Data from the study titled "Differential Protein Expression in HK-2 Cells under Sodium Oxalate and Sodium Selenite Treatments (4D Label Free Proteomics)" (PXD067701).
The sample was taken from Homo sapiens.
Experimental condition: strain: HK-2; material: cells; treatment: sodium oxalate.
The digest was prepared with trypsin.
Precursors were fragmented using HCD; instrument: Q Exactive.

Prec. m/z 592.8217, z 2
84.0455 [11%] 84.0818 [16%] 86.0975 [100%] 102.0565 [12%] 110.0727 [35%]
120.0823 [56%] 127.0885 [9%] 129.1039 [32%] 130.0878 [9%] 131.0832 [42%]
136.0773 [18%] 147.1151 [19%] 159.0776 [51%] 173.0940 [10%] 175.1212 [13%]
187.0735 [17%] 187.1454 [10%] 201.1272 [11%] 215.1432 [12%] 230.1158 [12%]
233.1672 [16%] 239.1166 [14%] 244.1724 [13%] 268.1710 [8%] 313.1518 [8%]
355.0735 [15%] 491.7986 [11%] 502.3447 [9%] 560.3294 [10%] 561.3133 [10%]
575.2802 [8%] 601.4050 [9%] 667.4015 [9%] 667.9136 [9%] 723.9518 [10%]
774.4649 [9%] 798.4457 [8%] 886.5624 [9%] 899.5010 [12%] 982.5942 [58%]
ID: GEVTYVELFK
Match probability: 60%
Measured neutral mass: 1183.629 Da
Peak labels: 147.1151 = y1 +K, 798.4457 = y6, 899.5010 = y7 +T, 187.0735 = b2 +GE, 129.1039 = y1-H2O, 130.0878 = y1-NH3, 159.0776 = a2, 84.0455 = immonium E-H2O, 84.0818 = immonium K-NH3, 86.0975 = immonium L/I, 102.0565 = immonium E, 120.0823 = immonium F, 136.0773 = immonium Y